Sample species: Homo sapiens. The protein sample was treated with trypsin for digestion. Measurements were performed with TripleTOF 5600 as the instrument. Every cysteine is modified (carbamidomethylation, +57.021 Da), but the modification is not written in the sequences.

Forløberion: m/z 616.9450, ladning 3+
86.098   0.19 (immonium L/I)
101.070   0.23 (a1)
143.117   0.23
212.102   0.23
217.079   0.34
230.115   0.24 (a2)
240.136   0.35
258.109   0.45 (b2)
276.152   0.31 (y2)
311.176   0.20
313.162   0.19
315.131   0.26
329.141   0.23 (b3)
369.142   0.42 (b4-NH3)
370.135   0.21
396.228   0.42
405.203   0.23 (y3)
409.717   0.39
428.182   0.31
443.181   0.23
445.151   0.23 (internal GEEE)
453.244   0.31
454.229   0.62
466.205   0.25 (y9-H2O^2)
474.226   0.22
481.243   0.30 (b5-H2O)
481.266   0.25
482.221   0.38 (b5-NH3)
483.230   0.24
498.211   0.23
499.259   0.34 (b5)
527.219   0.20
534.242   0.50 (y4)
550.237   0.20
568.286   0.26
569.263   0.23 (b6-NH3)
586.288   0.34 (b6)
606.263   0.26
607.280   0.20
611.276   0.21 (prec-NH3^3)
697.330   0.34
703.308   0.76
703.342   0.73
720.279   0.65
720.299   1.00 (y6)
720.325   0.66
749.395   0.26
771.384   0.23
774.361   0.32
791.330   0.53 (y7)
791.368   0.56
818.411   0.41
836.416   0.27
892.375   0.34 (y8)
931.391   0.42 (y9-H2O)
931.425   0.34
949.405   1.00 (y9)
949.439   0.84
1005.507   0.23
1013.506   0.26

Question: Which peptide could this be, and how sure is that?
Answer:
  QEAGISEGQGTAGEEEEK	0.90

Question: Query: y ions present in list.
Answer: y2, y3, y4, y6, y7, y8 and y9.

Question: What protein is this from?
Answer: Density-regulated protein (DENR, O43583), residues 76 to 93.

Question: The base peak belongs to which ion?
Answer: The signal at m/z 720.299 corresponds to y6, namely the last 6 residues (GEEEEK), charge 1+.